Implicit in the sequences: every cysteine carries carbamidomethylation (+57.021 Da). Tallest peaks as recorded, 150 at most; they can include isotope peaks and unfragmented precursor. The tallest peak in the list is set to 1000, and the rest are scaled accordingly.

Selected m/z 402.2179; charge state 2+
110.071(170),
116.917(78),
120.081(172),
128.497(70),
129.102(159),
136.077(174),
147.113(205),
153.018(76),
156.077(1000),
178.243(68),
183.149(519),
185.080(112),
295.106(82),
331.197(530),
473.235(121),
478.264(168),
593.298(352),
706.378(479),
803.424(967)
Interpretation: PLDFPSK
Assignment confidence: 99%
Molecular formula: C38H58N8O11 | Share of listed intensity explained: 67% | Bond coverage: 5 of 6 | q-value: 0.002 | From protein: Splicing factor 1 (SF1, Q15637) | Location: 9-15 | Organism: Homo sapiens | Neutral mass: 802.421 Da | Order not fixed by the main ion series: P5-S6
Fragment ions: 147.113: y1; 331.197: y3; 478.264: y4; 593.298: y5; 706.378: y6; 473.235: b4; 129.102: y1-H2O; 183.149: a2; 803.424: precursor; 120.081: immonium F

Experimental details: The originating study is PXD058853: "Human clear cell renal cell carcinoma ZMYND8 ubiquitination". Species sampled: Homo sapiens. Conditions of this sample: strain: HEK293T; material: cell lysate immunoprecipitate; genotype: overexpression of tagged ZMYND8, ubiquitin and SPOP. Digested with trypsin. Instrument used: LTQ Orbitrap Elite. Fragments with a clear isotope pattern were recalculated as singly charged ions.